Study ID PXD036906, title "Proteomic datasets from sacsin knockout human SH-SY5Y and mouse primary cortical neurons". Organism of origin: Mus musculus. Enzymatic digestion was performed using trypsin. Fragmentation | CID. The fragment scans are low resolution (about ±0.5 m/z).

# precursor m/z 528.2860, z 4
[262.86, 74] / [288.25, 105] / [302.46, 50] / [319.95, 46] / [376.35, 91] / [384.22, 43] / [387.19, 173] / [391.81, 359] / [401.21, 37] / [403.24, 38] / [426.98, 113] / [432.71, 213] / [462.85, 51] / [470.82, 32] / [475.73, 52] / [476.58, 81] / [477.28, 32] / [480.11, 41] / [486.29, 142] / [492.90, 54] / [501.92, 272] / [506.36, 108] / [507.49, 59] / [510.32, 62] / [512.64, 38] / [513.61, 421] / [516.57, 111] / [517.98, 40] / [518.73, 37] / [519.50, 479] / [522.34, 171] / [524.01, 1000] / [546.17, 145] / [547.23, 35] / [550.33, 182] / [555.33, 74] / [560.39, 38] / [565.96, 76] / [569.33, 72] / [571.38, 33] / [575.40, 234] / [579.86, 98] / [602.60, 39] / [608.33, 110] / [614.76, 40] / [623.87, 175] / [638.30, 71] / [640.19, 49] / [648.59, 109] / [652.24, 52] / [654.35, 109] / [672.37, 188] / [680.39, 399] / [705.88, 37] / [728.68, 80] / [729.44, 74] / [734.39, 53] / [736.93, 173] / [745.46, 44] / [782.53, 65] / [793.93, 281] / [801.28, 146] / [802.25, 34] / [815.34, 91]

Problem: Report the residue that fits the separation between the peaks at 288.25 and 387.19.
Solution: The gap comes to 98.94. The residue that fits is valine (V), residue mass 99.07.

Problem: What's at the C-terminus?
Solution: Arginine, R.

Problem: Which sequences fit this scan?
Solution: (tmt)-VGC(cam)PGDHFFLLNHVLR
Probability correct: 0.99

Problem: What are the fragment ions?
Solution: 288.25 is y2, 376.35 is y6^2+, 387.19 is y3, 432.71 is y10^3+ or y7^2+, 476.58 is b7^2+, 506.36 is y8^2+, 522.34 is y13^3+, 546.17 is b3, 547.23 is b3 isotope, 550.33 is b8^2+, 579.86 is y9^2+, 623.87 is b9^2+, 638.30 is y5, 648.59 is y10^2+, 680.39 is b10^2+, 705.88 is y11^2+, 736.93 is b11^2+, 793.93 is b12^2+, 815.34 is b6

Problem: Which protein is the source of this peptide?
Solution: Ectopic P granules protein 5 homolog (Epg5, Q80TA9), residues 465 to 480.

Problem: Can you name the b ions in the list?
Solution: b3, b6, b7, b8, b9, b10, b11 and b12.

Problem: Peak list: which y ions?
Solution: y2, y3, y5, y6, y8, y9, y10, y11 and y13.

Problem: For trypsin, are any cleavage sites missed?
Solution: No, none.